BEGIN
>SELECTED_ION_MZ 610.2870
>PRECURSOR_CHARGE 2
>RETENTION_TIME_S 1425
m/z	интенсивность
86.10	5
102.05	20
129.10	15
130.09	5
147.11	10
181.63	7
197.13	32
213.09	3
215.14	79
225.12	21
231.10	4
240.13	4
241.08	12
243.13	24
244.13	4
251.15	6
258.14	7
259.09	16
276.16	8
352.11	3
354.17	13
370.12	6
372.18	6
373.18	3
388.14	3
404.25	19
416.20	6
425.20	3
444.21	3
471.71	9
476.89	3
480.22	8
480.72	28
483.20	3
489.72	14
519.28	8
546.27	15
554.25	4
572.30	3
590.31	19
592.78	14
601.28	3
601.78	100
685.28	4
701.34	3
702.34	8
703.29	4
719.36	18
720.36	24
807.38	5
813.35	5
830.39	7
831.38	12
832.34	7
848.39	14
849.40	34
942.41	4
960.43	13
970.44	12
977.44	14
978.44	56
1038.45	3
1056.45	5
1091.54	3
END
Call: ELEEEADKEK, probability 99%
Mods: none | Monoisotopic mass: 1218.5616 Da | Species: Arabidopsis thaliana | Observed mass: 1218.559 Da | Cleavage: one end was not made by the enzyme | Residues the ladder does not order: E1-L2
What each peak is: imm(L/I) = 86.10, a_1 = 102.05, y_1-18 = 129.10, y_1-17 = 130.09, y_1 = 147.11, a_2 = 215.14, b_2-18 = 225.12, internal-EE-28 = 231.10, internal-EE-18 = 241.08, b_2 = 243.13, y_2-18 = 258.14, internal-EE = 259.09, y_2 = 276.16, b_3-18 = 354.17, internal-EEE-18 = 370.12, b_3 = 372.18, internal-EEE = 388.14, y_3 = 404.25, internal-EADK = 444.21, y_8-18^2 = 480.22, b_4-18 = 483.20, y_4 = 519.28, y_5-18 = 572.30, y_5 = 590.31, prec-18^2 = 601.28, prec-17^2 = 601.78, y_6-18 = 701.34, y_6-17 = 702.34, y_6 = 719.36, y_7-18 = 830.39, y_7-17 = 831.38, y_7 = 848.39, y_8-17 = 960.43, y_8 = 977.44

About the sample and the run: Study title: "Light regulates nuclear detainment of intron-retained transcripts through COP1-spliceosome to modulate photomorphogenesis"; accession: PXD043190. Derived from Arabidopsis thaliana. The digest was prepared with trypsin. The instrument was Orbitrap Fusion, and the fragmentation method was HCD.